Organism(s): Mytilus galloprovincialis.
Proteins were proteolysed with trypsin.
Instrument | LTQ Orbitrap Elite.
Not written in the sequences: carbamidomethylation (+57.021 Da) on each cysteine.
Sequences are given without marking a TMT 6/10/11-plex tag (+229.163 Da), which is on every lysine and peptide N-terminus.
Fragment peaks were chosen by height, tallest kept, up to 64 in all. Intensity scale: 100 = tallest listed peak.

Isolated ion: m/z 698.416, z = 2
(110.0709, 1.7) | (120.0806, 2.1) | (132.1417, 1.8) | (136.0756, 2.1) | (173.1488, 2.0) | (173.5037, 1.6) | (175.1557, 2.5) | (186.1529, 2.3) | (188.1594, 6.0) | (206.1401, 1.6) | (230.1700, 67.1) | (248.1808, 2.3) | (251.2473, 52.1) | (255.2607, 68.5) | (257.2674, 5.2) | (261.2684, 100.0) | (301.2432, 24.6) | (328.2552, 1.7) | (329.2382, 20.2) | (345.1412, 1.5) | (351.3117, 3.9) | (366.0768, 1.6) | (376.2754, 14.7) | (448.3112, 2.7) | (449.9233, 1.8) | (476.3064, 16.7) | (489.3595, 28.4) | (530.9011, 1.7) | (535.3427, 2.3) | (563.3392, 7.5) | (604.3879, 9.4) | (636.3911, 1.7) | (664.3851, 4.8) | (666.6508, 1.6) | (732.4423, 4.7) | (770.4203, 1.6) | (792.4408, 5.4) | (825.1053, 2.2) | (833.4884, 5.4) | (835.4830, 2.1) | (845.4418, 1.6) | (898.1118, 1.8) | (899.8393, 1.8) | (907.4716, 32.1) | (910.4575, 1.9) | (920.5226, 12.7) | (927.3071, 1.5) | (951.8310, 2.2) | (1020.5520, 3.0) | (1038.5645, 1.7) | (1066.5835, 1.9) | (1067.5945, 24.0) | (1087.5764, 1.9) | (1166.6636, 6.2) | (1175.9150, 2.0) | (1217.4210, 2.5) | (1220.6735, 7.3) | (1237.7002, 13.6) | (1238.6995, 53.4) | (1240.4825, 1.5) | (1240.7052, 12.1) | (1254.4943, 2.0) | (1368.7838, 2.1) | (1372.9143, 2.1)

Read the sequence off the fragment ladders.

At charge 2+, a precursor m/z of 698.416 gives a neutral mass of 1394.817 Da.

y series from the C-terminal end, starting value H2O + H+ (19.018):
y1 376.2754: +357.2576 = K(+229.16)
y2 489.3595: +113.0841 = L/I
y3 604.3879: +115.0284 = D
y4 732.4423: +128.0544 = Q
y5 833.4884: +101.0461 = T
y6 920.5226: +87.0342 = S
y7 1067.5945: +147.0719 = F
Last y ion to MH+: 328.23 = V with the terminal +229.16

b series, reading in from the N-terminus, initial value a proton (1.007):
b1 329.2382: +328.2309 = V with the terminal +229.16
b2 476.3064: +147.0682 = F
b3 563.3392: +87.0328 = S
b4 664.3851: +101.0459 = T
b5 792.4408: +128.0557 = Q
b6 907.4716: +115.0308 = D
b7 1020.5520: +113.0804 = L/I
Gap from the last b ion to MH+ - H2O: 357.26 = K(+229.16)

The peptide matched here is VFSTQDLK; its mass is calculated as 1394.818 Da. Note that the steps do not separate L from I.

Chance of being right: 0.99
Fragment assignments:
Imm-F: 120.0806
tag ion: 230.1700
a1: 301.2432
b1: 329.2382
int(TQD): 345.1412
y1: 376.2754
a2: 448.3112
b2: 476.3064
y2: 489.3595
a3: 535.3427
b3: 563.3392
y3: 604.3879
a4: 636.3911
b4: 664.3851
y4: 732.4423
b5: 792.4408
y5: 833.4884
b6: 907.4716
y6: 920.5226
b7: 1020.5520
y7: 1067.5945